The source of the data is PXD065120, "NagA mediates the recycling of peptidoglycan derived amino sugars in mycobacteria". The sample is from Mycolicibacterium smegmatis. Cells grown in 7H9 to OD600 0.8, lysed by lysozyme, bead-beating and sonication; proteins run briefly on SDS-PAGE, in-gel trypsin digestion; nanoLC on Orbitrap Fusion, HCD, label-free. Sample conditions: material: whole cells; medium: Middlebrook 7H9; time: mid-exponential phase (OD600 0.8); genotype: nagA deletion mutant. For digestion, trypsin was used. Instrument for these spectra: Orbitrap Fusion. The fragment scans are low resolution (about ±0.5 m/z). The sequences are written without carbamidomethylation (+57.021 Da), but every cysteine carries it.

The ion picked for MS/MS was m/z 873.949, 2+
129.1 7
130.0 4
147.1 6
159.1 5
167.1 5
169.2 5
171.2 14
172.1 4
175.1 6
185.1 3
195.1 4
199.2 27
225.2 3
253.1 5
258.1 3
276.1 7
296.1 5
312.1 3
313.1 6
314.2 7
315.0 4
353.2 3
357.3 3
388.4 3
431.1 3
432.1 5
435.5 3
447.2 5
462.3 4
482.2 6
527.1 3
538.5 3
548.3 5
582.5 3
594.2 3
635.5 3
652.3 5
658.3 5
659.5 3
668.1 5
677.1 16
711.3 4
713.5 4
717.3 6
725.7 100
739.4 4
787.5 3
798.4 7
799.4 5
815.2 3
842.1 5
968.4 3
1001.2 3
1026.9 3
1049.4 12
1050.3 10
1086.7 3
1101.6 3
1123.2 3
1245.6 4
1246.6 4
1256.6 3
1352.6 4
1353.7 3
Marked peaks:
147.1	y1 +K
276.1	y2 +E
447.2	y4 +GN
548.3	y5 +T
711.3	y6 +Y
798.4	y7 +S
968.4	y9 +GL
1352.6	y13
677.1	y13^2
725.7	y14^2 +P
199.2	b2 +VV
129.1	y1-H2O
258.1	y2-H2O
171.2	a2
799.4	y7 isotope
1353.7	y13 isotope
Likeliest peptide: VVVPPGTEGLSYTGNEK
How sure: 0.99
PTMs: none
Monoisotopic mass: 1745.8836 Da
Taxon: Mycolicibacterium smegmatis
Order taken from the database: P5-E8, G9-L10, G14-N15